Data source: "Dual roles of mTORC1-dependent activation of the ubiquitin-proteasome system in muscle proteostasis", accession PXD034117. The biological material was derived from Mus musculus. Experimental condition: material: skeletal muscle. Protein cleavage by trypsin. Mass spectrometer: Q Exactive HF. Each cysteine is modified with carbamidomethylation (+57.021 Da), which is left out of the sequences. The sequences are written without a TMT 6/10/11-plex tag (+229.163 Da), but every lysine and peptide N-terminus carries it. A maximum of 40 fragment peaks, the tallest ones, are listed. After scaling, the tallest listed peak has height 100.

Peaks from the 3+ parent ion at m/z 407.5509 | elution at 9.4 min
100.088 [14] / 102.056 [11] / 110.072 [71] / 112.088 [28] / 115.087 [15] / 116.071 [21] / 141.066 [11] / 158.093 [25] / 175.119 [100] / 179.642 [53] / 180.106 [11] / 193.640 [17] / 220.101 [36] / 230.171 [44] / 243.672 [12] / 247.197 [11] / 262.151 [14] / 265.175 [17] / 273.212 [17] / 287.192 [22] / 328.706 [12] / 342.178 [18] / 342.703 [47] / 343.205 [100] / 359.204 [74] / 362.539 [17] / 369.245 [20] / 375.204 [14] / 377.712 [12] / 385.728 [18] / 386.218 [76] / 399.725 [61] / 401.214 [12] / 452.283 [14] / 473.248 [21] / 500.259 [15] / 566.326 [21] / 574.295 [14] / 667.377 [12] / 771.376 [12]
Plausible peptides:
1. RM(ox)NTNPSR | 99%
PTMs: oxidation on M2
Formula: C45[13C]4H86N17[15N]O16S
Calculated monoisotopic mass: 1219.6294 Da
Mass error: +1.2 ppm
Precursor neutral mass: 1219.631 Da
Residues whose order the peaks leave open: M2-N3
Annotation:
ion	m/z
y1	175.119
y2	262.151
y3	359.204
y3²⁺	180.106
y4	473.248
y5	574.295
b1²⁺	193.640
y1-NH3	158.093
y3-NH3	342.178
y7-CH4SO	771.376
precursor-CH4SO³⁺	386.218
Imm-R-NH3	112.088
intact tag	230.171